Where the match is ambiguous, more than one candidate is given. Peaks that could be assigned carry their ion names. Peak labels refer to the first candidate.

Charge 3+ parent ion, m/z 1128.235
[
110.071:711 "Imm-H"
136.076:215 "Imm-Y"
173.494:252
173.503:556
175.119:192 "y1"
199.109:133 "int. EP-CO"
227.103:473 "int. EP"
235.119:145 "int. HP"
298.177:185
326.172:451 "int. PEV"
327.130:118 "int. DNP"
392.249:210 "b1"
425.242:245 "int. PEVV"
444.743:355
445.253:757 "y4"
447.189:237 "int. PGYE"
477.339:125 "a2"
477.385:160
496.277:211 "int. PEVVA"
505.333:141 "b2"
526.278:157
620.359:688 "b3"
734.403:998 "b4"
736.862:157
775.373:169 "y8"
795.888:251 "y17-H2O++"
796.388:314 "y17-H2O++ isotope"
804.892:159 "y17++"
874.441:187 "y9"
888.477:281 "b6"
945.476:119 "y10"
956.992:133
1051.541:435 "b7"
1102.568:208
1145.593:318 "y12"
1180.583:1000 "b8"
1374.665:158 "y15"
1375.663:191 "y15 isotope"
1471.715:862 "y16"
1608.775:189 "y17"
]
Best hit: (tmtpro)-SIDNPGYEPEVVAVHPGGDTVAVGGTDGNVR
Conf.: very strong, 99%
Not ruled out: n/a
Modifications: a TMTpro tag on the N-terminus
Formula: C139[13C]7H229N39[15N]2O51
Calculated mass: 3381.6762 Da
Explained intensity: 83%
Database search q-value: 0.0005
From protein: WD repeat-containing protein 1 (Wdr1, O88342)
Taxon: Mus musculus
Precursor neutral mass: 3381.683 Da
Peptide ends: one end was not made by the enzyme

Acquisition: The sample material stems from Mus musculus. Peptides were generated by digestion with trypsin. Data were collected with HCD fragmentation on Orbitrap Fusion.